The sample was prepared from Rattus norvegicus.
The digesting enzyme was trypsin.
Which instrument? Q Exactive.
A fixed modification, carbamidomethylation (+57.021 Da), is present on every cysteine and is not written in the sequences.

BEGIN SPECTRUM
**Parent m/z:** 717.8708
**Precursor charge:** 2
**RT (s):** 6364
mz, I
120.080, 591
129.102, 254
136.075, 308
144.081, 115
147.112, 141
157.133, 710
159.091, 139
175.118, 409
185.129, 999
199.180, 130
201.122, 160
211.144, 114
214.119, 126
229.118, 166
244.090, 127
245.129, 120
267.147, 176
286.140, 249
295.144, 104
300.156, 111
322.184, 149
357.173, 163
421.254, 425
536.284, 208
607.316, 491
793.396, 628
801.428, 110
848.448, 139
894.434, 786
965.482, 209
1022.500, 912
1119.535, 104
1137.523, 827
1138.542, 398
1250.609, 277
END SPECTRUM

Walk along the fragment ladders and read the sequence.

With a charge of 2+, the precursor at m/z 717.8708 amounts to 1433.727 Da as a neutral molecule.

Start at 19.018 (water plus a proton) and follow the y series from the C-terminus:
y1 175.118: +156.100 = R
y2 322.184: +147.066 = F
y3 421.254: +99.070 = V
y4 536.284: +115.030 = D
y5 607.316: +71.032 = A
y6 793.396: +186.080 = W
y7 894.434: +101.038 = T
y8 965.482: +71.048 = A
y9 1022.500: +57.018 = G
y10 1137.523: +115.023 = D
y11 1250.609: +113.086 = L/I
What remains between the final y ion and the whole peptide (MH+)? 184.13 = a gap that fits A + L/I (order open)

What the steps support is <184.13>LDGATWADVFR; they leave the rest open. Mass does not tell L from I, so L stands for either.

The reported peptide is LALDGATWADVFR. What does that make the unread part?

LA weighs 184.121, for the gap of 184.13.
Its calculated mass is 1433.730 Da, and the precursor gives 1433.727.

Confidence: firm
Annotated peaks: y1 = 175.118 | y2 = 322.184 | y3 = 421.254 | y4 = 536.284 | y5 = 607.316 | y6 = 793.396 | y7 = 894.434 | y8 = 965.482 | y9 = 1022.500 | y10 = 1137.523 | y11 = 1250.609 | b2 = 185.129 | a2 = 157.133 | internal LD-CO = 201.122 | internal LD = 229.118 | internal DGA = 244.090 | internal LDG = 286.140 | internal ALD = 300.156 | internal ALDG = 357.173 | immonium F = 120.080 | immonium W = 159.091